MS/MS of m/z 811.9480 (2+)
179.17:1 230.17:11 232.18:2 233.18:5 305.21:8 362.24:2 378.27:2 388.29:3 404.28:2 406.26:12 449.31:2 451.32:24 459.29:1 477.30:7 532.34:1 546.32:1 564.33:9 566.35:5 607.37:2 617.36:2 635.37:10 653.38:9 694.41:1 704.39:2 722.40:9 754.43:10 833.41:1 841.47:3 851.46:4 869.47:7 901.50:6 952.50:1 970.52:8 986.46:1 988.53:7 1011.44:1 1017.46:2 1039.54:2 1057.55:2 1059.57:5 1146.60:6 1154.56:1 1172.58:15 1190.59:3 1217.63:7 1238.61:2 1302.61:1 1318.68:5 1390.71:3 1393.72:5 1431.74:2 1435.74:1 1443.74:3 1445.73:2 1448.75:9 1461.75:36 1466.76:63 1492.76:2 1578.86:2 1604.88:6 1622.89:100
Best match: (tmtpro)-TASASFTSDK(tmtpro)
Chance of being right: 0.99
PTMs: a TMTpro tag on the N-terminus and a TMTpro tag on K10
Molecular formula: C58[13C]14H117N13[15N]4O24
Theoretical neutral mass: 1621.8808 Da
Bond coverage: 9 of 9
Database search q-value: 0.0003
Source protein: Smoothelin-like protein 2 (SMTNL2, A0A9F2PL82)
Position in protein: 261-270
Organism: Python bivittatus
Measured neutral mass: 1621.881 Da
Residues the ladder does not order: none
Fragment ions:
305.21	tag ion
378.27	a1
406.26	b1
449.31	a2
451.32	y1
459.29	b2-H2O
477.30	b2
546.32	b3-H2O
564.33	b3
566.35	y2
607.37	a4
617.36	b4-H2O
635.37	b4
653.38	y3
694.41	a5
704.39	b5-H2O
722.40	b5
754.43	y4
841.47	a6
851.46	b6-H2O
869.47	b6
901.50	y5
952.50	b7-H2O
970.52	b7
988.53	y6
1039.54	b8-H2O
1057.55	b8
1059.57	y7
1146.60	y8
1154.56	b9-H2O
1172.58	b9
1217.63	y9
1622.89	p

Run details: Organism: Python bivittatus. The sample: material: heart ventricle tissue; mixed: pooled feeding timepoints (TMT multiplex). Cleavage enzyme: trypsin. These spectra were measured on Q Exactive HF-X. Where isotope peaks gave a fragment's charge, it was converted to its singly charged m/z.